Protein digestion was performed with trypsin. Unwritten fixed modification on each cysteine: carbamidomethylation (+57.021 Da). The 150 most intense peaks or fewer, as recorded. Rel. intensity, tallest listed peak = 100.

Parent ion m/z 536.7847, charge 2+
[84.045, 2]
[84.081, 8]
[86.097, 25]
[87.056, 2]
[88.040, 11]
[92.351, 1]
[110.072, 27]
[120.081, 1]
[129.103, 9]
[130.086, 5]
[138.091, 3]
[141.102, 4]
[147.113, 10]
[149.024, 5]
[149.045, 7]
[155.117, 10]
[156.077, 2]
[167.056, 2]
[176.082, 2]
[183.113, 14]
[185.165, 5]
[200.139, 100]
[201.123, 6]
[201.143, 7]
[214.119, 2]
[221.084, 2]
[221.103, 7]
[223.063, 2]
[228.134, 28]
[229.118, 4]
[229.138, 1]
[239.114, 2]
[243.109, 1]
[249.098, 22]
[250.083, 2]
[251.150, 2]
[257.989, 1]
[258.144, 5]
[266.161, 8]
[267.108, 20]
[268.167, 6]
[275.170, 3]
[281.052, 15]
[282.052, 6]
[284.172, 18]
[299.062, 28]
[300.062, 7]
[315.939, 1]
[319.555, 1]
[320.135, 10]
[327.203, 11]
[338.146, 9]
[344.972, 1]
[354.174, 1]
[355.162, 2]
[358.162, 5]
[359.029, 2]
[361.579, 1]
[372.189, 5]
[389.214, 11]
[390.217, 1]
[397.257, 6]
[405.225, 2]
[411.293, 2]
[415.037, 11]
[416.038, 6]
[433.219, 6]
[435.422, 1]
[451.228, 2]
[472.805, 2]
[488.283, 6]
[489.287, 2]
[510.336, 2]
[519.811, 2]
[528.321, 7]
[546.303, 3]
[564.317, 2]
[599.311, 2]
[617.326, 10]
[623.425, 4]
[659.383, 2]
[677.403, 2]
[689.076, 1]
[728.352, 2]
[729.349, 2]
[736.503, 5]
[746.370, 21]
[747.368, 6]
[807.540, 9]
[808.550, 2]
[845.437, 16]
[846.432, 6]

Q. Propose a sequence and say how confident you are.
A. NLVEEVNQK (almost certain)

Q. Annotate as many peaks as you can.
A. 84.045 is imm E-H2O; 84.081 is imm K-NH3; 86.097 is imm L/I; 87.056 is a1; 129.103 is y1-H2O; 130.086 is y1-NH3; 147.113 is y1; 200.139 is a2; 201.123 is int(VE-CO); 201.143 is a2+i; 214.119 is int(VN); 228.134 is b2; 229.118 is int(VE); 229.138 is b2+i; 243.109 is int(NQ); 258.144 is y2-NH3; 275.170 is y2; 327.203 is b3; 358.162 is int(VEE); 372.189 is y3-NH3; 389.214 is y3; 390.217 is y3+i; 488.283 is y4; 489.287 is y4+i; 599.311 is y5-H2O; 617.326 is y5; 728.352 is y6-H2O; 746.370 is y6; 747.368 is y6+i; 845.437 is y7
Probable co-eluting peptide: EHALLIIHK, 2+, precursor 537.33. Ions: 267.108 is b2; 284.172 is y2; 338.146 is b3; 397.257 is y3; 451.228 is b4; 564.317 is b5; 623.425 is y5; 677.403 is b6; 807.540 is y7